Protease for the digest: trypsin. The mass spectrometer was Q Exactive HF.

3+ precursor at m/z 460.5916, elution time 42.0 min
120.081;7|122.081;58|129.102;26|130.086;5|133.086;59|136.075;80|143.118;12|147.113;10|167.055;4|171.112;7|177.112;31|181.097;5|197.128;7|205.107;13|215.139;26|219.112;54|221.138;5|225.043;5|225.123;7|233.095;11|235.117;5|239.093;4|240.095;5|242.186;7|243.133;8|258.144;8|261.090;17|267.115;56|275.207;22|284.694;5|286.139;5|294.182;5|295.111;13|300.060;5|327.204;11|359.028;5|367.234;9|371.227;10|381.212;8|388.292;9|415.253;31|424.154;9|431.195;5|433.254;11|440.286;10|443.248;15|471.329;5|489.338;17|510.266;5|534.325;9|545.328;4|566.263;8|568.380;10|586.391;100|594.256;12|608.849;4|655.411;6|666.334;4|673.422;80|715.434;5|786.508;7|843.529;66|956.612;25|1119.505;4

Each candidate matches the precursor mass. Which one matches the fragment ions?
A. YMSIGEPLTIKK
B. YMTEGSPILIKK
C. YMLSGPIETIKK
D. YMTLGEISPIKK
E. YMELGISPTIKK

E

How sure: firm
Peak identities: y1-H2O+ = 129.102 | y1-NH3+ = 130.086 | Y immonium = 136.075 | internal LG-CO = 143.118 | y1+ = 147.113 | internal LG = 171.112 | internal TI-H2O = 197.128 | internal TI = 215.139 | internal EL-H2O = 225.123 | internal ME-CO = 233.095 | internal IK = 242.186 | internal EL = 243.133 | internal GIS = 258.144 | internal ME = 261.090 | a2+ = 267.115 | y2+ = 275.207 | y5-H2O++ = 284.694 | internal SPT = 286.139 | b2+ = 295.111 | internal LGIS = 371.227 | y3+ = 388.292 | b3+ = 424.154 | internal MELG = 431.195 | internal PTIK = 440.286 | y4-H2O+ = 471.329 | y4+ = 489.338 | y10-H2O++ = 534.325 | a5+ = 566.263 | y5-H2O+ = 568.380 | y5+ = 586.391 | b5+ = 594.256 | y11++ = 608.849 | y6-H2O+ = 655.411 | y6+ = 673.422 | y7+ = 786.508 | y8+ = 843.529 | y9+ = 956.612